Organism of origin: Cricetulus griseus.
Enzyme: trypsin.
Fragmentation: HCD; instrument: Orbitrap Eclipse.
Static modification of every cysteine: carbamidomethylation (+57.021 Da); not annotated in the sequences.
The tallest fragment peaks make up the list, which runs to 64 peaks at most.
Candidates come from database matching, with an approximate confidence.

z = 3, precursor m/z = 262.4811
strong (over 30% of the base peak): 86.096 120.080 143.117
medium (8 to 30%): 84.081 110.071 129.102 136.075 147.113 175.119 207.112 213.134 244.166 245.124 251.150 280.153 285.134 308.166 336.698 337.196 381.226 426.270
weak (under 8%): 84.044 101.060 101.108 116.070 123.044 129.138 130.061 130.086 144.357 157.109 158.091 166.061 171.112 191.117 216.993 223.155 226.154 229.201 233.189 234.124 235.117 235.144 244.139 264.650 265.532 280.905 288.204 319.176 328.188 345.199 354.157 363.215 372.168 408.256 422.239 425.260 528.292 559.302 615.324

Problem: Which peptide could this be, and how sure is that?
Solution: GLSFHPK, 0.99

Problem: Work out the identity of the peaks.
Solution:
m/z 84.081: imm(K-17)
m/z 86.096: imm(L/I)
m/z 101.108: imm(K)
m/z 110.071: imm(H)
m/z 120.080: imm(F)
m/z 129.102: y1-18
m/z 130.086: y1-17
m/z 143.117: a2
m/z 147.113: y1
m/z 171.112: b2
m/z 191.117: y3^2+
m/z 226.154: y2-18
m/z 235.117: HP internal
m/z 244.166: y2
m/z 264.650: y4^2+
m/z 285.134: FH internal
m/z 308.166: y5^2+
m/z 354.157: SFH-18 internal
m/z 363.215: y3-18
m/z 372.168: SFH internal
m/z 381.226: y3
m/z 528.292: y4
m/z 615.324: y5

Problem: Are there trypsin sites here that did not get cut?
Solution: There are none.